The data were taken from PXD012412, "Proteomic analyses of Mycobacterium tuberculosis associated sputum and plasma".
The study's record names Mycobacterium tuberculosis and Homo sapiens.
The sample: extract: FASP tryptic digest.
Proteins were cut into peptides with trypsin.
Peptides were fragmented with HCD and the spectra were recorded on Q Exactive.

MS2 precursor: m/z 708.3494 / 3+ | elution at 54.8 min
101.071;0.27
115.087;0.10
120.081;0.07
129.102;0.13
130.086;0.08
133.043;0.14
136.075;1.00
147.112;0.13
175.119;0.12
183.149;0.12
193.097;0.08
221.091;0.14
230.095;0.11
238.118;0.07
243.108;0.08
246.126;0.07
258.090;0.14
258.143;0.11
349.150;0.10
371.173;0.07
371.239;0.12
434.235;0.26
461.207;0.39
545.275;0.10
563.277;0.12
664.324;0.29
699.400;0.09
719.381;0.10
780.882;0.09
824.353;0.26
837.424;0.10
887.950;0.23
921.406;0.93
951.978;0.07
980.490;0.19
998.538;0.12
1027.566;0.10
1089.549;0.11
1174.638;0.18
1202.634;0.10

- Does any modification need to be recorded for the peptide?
  Yes. Present: carbamidomethylation on C9 and carbamidomethylation on C12.

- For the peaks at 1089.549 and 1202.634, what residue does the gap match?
  A residue mass of 113.084, that of leucine or isoleucine (L/I), matches the observed gap of 113.085.

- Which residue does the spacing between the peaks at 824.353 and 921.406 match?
  The gap amounts to 97.053; the matching residue is proline (P) at residue mass 97.053.

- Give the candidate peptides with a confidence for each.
  * YGQTIRPIC[Carbamidomethyl]LPC[Carbamidomethyl]TEGTTR 99%

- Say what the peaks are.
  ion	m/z
y1	175.119
y4	434.235
y6	664.324
y7	824.353
y8	921.406
y8^2	461.207
y14^2	837.424
y15^2	887.950
y16^2	951.978
y17^2	980.490
b2	221.091
b3	349.150
b5	563.277
b6	719.381
b9	1089.549
b9^2	545.275
b10	1202.634
b13^2	780.882
a2	193.097
a10	1174.638
PC[Carbamidomethyl]-CO internal	230.095
PC[Carbamidomethyl] internal	258.090
PIC[Carbamidomethyl] internal	371.173
TIR internal	371.239
Q immonium	101.071
C(cam) immonium	133.043
Y immonium	136.075

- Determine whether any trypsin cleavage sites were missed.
  None.

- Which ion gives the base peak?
  The signal at m/z 136.075 is annotated Y immonium: the immonium ion of tyrosine.

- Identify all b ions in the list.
  b2, b3, b5, b6, b9, b10 and b13.

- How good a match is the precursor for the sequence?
  By calculation the m/z is 708.3506, which means an error of -1.7 ppm.